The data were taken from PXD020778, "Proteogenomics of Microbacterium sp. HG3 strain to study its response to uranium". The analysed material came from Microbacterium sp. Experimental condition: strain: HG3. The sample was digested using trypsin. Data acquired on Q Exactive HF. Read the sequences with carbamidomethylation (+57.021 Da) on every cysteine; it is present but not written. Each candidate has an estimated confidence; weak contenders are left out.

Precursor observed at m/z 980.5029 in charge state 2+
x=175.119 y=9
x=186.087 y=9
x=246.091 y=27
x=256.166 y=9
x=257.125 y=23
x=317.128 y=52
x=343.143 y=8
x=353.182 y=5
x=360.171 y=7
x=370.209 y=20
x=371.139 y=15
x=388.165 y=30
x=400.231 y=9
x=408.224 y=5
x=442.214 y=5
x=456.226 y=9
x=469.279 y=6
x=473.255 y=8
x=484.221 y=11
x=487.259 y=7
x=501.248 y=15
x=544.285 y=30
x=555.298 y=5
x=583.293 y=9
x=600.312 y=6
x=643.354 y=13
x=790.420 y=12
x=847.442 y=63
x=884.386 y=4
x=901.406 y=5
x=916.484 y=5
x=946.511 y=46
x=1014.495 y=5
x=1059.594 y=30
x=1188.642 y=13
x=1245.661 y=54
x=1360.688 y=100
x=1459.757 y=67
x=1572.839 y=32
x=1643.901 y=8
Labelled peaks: 175.119: y1; 186.087: int NA; 246.091: b2; 256.166: int AAL; 257.125: int NAA; 317.128: b3; 360.171: a4; 370.209: int NAAL; 371.139: b4-17; 388.165: b4; 400.231: y4; 473.255: a5; 484.221: b5-17; 487.259: y5; 501.248: b5; 544.285: y6; 583.293: b6-17; 600.312: b6; 643.354: y7; 790.420: y8; 847.442: y9; 884.386: b9-17; 901.406: b9; 946.511: y10; 1014.495: b10; 1059.594: y11; 1188.642: y12; 1245.661: y13; 1360.688: y14; 1459.757: y15; 1572.839: y16
Matches:
1. MNAALVDGEIVGFVGSGPAR (0.98)
Molecular formula: C85H138N24O27S
Calculated mass: 1958.9884 Da
Bonds covered: 16 of 19
Observed mass: 1958.991 Da